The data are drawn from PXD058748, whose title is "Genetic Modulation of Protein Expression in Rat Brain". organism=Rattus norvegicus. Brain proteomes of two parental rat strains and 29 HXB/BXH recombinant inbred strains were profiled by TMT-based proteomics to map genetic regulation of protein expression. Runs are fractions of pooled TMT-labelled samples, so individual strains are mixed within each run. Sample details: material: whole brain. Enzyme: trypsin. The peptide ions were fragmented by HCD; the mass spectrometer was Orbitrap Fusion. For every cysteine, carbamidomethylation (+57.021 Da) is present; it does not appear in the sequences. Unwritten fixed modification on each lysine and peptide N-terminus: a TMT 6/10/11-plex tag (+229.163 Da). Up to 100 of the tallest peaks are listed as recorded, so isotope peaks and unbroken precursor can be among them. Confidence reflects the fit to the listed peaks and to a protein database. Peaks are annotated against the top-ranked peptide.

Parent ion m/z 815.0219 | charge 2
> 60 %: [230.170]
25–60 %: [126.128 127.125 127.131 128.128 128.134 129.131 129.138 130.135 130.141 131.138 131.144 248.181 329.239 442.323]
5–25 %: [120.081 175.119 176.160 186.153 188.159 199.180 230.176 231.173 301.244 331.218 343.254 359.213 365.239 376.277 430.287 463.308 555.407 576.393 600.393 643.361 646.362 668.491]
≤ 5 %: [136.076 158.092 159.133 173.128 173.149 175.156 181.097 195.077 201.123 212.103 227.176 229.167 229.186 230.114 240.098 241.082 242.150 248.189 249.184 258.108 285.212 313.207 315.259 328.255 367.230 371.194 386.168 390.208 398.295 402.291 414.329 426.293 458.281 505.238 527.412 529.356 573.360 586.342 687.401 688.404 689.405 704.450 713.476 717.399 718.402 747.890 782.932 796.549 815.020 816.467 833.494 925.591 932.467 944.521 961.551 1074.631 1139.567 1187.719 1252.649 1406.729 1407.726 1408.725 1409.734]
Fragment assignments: y1 +K 376.277, y2 +S 463.308, y3 +L 576.393, y4 +Q 704.450, y5 +E 833.494, y6 +Q 961.551, y7 +I 1074.631, y8 +L 1187.719, b1 +V 329.239, b2 +I 442.323, b3 +L 555.407, b4 +I 668.491, b5 +Q 796.549, b6 +E 925.591, y6-NH3 944.521, a1 301.244, a2 414.329, a3 527.412, p++ 815.020, int(IQE) 371.194, int(QEQ) 386.168, cleaved tag 230.170, reporter 126.128, reporter 127.125, reporter 127.131, reporter 128.128, reporter 128.134, reporter 129.131, reporter 129.138, reporter 130.135, reporter 130.141, reporter 131.138, reporter 131.144, cleaved tag iso1 231.173
Likeliest peptide: VILIQEQLSK (almost certain)
Modifications: only the fixed ones; Elemental formula: C69[13C]8H135N15[15N]2O20; Calculated monoisotopic mass: 1628.0278 Da; Mass error: +0.9 ppm; Explained intensity: 74%; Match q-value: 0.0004; Measured neutral mass: 1628.029 Da